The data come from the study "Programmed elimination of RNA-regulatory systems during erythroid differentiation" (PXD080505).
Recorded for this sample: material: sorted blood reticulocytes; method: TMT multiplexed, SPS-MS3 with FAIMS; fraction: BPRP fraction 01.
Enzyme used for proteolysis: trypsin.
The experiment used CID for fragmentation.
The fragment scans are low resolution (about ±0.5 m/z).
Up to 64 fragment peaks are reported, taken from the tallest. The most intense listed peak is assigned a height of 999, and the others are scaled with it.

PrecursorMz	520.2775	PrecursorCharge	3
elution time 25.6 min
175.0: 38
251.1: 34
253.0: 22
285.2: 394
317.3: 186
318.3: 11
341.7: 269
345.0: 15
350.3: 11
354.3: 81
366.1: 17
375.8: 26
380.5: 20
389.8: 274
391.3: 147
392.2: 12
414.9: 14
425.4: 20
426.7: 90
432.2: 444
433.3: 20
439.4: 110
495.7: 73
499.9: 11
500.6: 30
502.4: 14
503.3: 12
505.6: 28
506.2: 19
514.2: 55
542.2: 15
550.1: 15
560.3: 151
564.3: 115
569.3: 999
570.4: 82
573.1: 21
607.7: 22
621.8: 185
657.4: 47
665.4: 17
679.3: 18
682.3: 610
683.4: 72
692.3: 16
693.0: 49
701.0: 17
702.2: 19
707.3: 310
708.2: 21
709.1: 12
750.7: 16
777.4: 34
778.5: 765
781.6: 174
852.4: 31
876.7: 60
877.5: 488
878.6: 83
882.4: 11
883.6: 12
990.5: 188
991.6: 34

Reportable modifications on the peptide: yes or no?
Yes. What should be reported: a TMT 6/10/11-plex tag on the N-terminus.

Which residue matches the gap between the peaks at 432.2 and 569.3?
A residue mass of 137.1, that of histidine (H), matches the observed gap of 137.1.

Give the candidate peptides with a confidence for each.
  [TMT6plex]-DGTGFAVIHDAAR: 0.99

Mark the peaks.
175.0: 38 y1
251.1: 34 none
253.0: 22 none
285.2: 394 y8(3+) or y5(2+)
317.3: 186 y3
318.3: 11 none
341.7: 269 y6(2+)
345.0: 15 none
350.3: 11 none
354.3: 81 b5(2+)
366.1: 17 none
375.8: 26 none
380.5: 20 none
389.8: 274 b6(2+)
391.3: 147 y7(2+)
392.2: 12 none
414.9: 14 none
425.4: 20 none
426.7: 90 y8(2+)
432.2: 444 y4
433.3: 20 y4 13C
439.4: 110 b7(2+)
495.7: 73 b8(2+)
499.9: 11 none
500.6: 30 y9(2+)
502.4: 14 none
503.3: 12 none
505.6: 28 none
506.2: 19 none
514.2: 55 none
542.2: 15 none
550.1: 15 none
560.3: 151 b4
564.3: 115 b9(2+)
569.3: 999 y5
570.4: 82 y5 13C
573.1: 21 none
607.7: 22 y12(2+)
621.8: 185 b10(2+)
657.4: 47 b11(2+)
665.4: 17 none
679.3: 18 none
682.3: 610 y6
683.4: 72 y6 13C
692.3: 16 none
693.0: 49 b12(2+)
701.0: 17 none
702.2: 19 none
707.3: 310 b5
708.2: 21 b5 13C
709.1: 12 none
750.7: 16 none
777.4: 34 none
778.5: 765 b6
781.6: 174 y7
852.4: 31 y8
876.7: 60 none
877.5: 488 b7
878.6: 83 b7 13C
882.4: 11 none
883.6: 12 none
990.5: 188 b8
991.6: 34 b8 13C

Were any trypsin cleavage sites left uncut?
It has none.

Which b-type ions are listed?
b4, b5, b6, b7, b8, b9, b10, b11 and b12.